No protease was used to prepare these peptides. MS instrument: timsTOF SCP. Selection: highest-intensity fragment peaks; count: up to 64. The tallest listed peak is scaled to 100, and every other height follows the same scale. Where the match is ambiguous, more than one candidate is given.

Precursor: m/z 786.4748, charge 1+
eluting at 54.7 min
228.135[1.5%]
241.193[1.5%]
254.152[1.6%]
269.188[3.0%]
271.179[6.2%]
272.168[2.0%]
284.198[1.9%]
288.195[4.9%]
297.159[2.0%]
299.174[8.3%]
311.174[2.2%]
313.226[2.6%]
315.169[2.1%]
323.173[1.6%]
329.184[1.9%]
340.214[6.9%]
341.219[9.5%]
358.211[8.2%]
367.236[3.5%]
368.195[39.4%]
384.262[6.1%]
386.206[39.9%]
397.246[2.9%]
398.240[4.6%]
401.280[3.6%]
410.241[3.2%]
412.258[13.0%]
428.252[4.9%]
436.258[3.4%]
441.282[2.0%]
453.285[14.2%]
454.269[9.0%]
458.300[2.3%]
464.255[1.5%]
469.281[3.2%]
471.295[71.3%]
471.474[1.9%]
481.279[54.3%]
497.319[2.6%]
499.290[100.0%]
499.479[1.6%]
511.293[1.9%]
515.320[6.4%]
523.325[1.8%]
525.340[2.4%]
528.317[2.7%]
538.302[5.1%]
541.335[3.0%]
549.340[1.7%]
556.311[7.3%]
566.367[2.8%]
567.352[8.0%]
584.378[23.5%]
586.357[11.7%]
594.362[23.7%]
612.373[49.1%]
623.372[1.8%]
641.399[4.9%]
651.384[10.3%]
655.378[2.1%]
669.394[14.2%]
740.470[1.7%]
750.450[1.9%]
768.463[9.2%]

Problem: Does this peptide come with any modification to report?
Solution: No, none to report.

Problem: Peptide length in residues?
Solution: It has 9 residues.

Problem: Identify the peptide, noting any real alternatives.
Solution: SLAGGIIGV - 0.99

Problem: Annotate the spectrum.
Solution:
499.290	b(6)
471.295	a(6)
481.279	b(6)-H2O
612.373	b(7)
386.206	b(5)
368.195	b(5)-H2O
594.362	b(7)-H2O
584.378	a(7)
669.394	b(8)
586.357	y(7)
651.384	b(8)-H2O
341.219	internal GGII
768.463	precursor-H2O
299.174	internal LAGG
358.211	a(5)
515.320	y(6)
288.195	y(3)
641.399	a(8)
401.280	y(4)
458.300	y(5)
311.174	b(4)-H2O
272.168	b(3)
329.184	b(4)
284.198	internal GII
228.135	internal GGI

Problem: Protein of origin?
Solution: Heterogeneous nuclear ribonucleoprotein K (HNRNPK, P61978), residues 154 to 162.

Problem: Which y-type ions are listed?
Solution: y3, y4, y5, y6 and y7.

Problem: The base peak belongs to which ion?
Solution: For m/z 499.290, the assignment is b(6): the first 6 residues (SLAGGI), charge 1+.

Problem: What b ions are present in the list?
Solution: b3, b4, b5, b6, b7 and b8.